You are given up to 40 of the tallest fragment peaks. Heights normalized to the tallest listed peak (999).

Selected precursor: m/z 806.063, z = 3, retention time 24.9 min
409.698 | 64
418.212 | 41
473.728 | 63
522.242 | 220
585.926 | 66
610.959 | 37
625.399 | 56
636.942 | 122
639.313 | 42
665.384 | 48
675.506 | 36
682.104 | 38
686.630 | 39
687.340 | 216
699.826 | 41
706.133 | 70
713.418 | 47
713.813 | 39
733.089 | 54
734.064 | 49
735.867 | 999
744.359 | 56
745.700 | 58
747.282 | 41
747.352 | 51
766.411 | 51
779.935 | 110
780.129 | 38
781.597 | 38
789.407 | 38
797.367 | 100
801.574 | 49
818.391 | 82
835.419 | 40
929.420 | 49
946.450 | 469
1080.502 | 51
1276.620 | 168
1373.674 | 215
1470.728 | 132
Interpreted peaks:
ion	m/z
y10+	1080.502
y12+	1276.620
y13+	1373.674
y13++	687.340
y14+	1470.728
y14++	735.867
y16++	835.419
b5+	522.242
b7+	747.352
b8+	818.391
b8++	409.698
b9+	946.450
b9++	473.728
b9-NH3+	929.420
Top hit: GQHAQPQAQPPPVSAQEC[Carbamidomethyl]VATSK
Probability correct: 90%
Molecular formula: C101H162N32O35S | Backbone bonds with an ion: 7 of 22 | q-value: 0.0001 | Source protein: Uncharacterized protein (TGME49_209500, S8GKG9) | Position in protein: 551-573 | Species: Toxoplasma gondii

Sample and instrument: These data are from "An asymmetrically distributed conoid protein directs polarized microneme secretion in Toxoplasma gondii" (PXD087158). The sample originates from Toxoplasma gondii ME49. The sample was digested using trypsin.